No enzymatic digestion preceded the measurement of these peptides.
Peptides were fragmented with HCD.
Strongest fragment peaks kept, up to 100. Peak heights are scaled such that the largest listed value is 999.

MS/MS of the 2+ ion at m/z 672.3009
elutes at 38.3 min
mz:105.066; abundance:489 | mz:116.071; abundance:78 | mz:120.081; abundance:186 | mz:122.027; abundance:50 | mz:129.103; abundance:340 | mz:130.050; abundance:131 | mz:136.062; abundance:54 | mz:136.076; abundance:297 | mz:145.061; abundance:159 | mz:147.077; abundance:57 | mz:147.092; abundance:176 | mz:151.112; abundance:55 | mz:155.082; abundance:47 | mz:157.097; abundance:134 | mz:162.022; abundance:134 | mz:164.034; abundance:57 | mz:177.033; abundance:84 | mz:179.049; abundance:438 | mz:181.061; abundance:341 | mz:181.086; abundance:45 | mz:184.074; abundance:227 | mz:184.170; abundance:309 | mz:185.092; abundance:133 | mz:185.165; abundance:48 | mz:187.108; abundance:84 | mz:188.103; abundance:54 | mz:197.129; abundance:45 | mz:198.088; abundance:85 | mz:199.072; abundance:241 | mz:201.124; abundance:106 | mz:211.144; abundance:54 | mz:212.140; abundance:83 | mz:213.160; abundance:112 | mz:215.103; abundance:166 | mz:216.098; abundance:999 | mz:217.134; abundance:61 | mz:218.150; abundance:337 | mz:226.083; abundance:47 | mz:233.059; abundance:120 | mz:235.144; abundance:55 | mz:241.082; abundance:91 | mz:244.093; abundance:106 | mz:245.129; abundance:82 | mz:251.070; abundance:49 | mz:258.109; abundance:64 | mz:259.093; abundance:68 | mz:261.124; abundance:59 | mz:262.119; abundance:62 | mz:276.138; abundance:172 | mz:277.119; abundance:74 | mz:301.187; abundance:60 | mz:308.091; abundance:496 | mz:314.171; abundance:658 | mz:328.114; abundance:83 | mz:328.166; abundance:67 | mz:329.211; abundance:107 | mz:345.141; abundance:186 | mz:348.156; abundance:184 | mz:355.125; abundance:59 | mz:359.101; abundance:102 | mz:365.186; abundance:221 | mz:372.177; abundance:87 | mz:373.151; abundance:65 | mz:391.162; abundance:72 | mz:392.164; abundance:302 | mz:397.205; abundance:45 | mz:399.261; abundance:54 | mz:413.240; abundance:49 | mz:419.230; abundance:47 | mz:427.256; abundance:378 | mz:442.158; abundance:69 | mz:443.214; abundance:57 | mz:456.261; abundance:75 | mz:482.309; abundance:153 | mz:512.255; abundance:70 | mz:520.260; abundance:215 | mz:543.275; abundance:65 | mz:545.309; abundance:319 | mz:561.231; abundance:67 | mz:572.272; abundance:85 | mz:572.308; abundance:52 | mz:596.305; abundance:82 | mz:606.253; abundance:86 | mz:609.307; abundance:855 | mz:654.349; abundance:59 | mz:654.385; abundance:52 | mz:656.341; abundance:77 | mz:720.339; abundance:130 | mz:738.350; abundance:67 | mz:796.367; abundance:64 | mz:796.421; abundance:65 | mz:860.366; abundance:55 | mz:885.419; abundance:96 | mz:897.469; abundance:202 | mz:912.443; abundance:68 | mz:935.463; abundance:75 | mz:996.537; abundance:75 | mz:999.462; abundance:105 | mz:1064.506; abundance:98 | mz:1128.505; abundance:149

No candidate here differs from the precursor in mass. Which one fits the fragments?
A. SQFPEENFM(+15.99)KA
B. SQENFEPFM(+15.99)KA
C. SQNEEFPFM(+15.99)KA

(B)

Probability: 99%
Peak annotations:
| m/z | ion |
|---|---|
| 120.081 | imm. F |
| 188.103 | a2 |
| 198.088 | b2-H2O |
| 199.072 | b2-NH3 |
| 201.124 | y2-NH3 |
| 216.098 | b2 |
| 218.150 | y2 |
| 301.187 | y3-CH4SO |
| 328.114 | b3-NH3 |
| 345.141 | b3 |
| 348.156 | y3-NH3 |
| 365.186 | y3 |
| 373.151 | internal-ENF-H2O |
| 391.162 | internal-ENF |
| 392.164 | internal-PFM(+15.99) |
| 442.158 | b4-NH3 |
| 443.214 | y7++ |
| 512.255 | y4 |
| 520.260 | internal-PFM(+15.99)K |
| 545.309 | y5-CH4SO |
| 606.253 | b5 |
| 609.307 | y5 |
| 720.339 | y6-H2O |
| 738.350 | y6 |
| 885.419 | y7 |
| 935.463 | y8-CH4SO |
| 999.462 | y8 |
| 1064.506 | y9-CH4SO |
| 1128.505 | y9 |